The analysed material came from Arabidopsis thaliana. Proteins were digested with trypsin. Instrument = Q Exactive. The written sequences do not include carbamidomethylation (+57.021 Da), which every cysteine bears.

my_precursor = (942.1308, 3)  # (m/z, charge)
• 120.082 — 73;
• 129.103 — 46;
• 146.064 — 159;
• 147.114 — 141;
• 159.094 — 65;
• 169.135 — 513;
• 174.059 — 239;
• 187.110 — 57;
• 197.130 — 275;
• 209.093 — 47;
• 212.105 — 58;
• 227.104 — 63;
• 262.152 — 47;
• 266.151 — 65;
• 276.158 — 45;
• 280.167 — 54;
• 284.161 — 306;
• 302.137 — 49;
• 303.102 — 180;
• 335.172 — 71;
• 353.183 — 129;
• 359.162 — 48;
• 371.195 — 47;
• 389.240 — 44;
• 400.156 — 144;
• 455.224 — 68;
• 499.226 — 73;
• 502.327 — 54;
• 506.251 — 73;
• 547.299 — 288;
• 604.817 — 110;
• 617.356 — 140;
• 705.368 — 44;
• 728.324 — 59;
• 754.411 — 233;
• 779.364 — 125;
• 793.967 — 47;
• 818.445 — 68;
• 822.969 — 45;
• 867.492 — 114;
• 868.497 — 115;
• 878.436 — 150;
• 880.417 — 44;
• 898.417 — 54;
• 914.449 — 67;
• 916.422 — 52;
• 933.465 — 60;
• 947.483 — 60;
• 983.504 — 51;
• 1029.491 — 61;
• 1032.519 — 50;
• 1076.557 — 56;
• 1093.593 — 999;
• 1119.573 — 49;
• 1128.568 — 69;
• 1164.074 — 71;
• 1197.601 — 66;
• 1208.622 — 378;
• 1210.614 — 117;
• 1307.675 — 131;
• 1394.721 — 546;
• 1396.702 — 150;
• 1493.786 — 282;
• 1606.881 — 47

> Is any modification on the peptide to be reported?
Yes, it carries acetylation on the N-terminus.

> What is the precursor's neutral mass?
Result 2823.371 Da; calc: (m/z − 1.00728) × 3.

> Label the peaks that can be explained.
ion	m/z
y9	1093.593
y12	1394.721
internal-PV-CO	169.135
y10	1208.622
internal-PVS	284.161
y9^2	547.299
y13	1493.786
internal-PV	197.130
b1	174.059
y6	754.411
b2	303.102
a1	146.064
b3	400.156
y1	147.114
y5	617.356
y11	1307.675
y7 iso1	868.497
y7	867.492
y10^2	604.817
b4	499.226
internal-PVS-H2O	266.151
W immonium	159.094
internal-EP	227.104
internal-VS	187.110
y19^2	1076.557
y4	502.327
y18^2	983.504
internal-SVD	302.137
internal-PVSS	371.195
internal-EP-H2O	209.093
y14	1606.881
y1-H2O	129.103
y2	276.158
y3	389.240

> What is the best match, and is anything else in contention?
(ac)-MEPVSSWGNTSLVSVDPEIHDLIEK [firm, 99%]

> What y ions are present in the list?
y1, y2, y3, y4, y5, y6, y7, y9, y10, y11, y12, y13, y14, y18 and y19.

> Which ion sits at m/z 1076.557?
At m/z 1076.557: y19^2, corresponding to the last 19 residues (WGNTSLVSVDPEIHDLIEK), charge 2+.

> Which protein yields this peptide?
Serine hydroxymethyltransferase 4 (SHM4, O23254), residues 1 to 25; the same sequence is also encoded elsewhere (other genes: 1).